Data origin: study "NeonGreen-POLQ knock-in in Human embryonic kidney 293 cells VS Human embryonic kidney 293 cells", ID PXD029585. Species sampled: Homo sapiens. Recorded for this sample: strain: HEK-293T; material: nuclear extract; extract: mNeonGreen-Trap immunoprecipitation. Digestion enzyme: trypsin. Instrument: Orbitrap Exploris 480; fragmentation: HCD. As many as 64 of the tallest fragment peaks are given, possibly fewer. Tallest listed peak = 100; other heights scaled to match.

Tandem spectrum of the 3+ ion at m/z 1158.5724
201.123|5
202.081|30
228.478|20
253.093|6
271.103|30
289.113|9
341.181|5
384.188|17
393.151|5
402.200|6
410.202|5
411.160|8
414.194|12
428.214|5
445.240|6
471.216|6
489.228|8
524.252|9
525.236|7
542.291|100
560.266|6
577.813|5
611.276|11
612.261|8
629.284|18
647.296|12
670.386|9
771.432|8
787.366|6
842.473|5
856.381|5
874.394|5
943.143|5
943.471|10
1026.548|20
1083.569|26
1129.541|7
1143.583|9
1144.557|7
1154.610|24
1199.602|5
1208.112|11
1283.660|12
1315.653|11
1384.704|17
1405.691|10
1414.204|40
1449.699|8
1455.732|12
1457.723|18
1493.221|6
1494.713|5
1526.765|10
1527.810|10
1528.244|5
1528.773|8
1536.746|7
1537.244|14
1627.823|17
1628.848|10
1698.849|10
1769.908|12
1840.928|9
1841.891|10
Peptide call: NSSLSASPTSQQSSASLAAATAATEAGPSATKPPNSK
ID confidence: firm
Modifications: none; Elemental formula: C142H237N43O58; Calculated monoisotopic mass: 3472.6918 Da; Precursor error: +1.0 ppm; Bonds covered: 23 of 36; Source protein: Zinc finger protein castor homolog 1 (CASZ1, Q86V15); Location: 735-771; Species: Homo sapiens; Measured neutral mass: 3472.695 Da; Residues the ladder does not order: N1-S2, P8-Q12, S13-L17, P28-S29, P34-K37
Ions assigned: y4 (445.24), y5 +P (542.29), y6 +K (670.39), y7 +T (771.43), y8 +A (842.47), y10 +PS (1026.55), y11 +G (1083.57), y12 +A (1154.61), y12^2 (577.81), y13 +E (1283.66), y14 +T (1384.70), y15 +A (1455.73), y16 +A (1526.77), y17 +T (1627.82), y18 +A (1698.85), y19 +A (1769.91), y20 +A (1840.93), y25^2 (1143.58), y30^2 (1414.20), y31^2 +S (1457.72), y32^2 +A (1493.22), y33^2 +S (1536.75), b2 +NS (202.08), b3 +S (289.11), b4 +L (402.20), b5 +S (489.23), b6 +A (560.27), b7 +S (647.30), y4-17 (428.21), y30-17^2 (1405.69), y33-17^2 (1528.24), b3-18 (271.10), b4-18 (384.19), b5-18 (471.22), b7-18 (629.28), int. SL (201.12), int. PTSQ (414.19), y33^2 isotope (1537.24)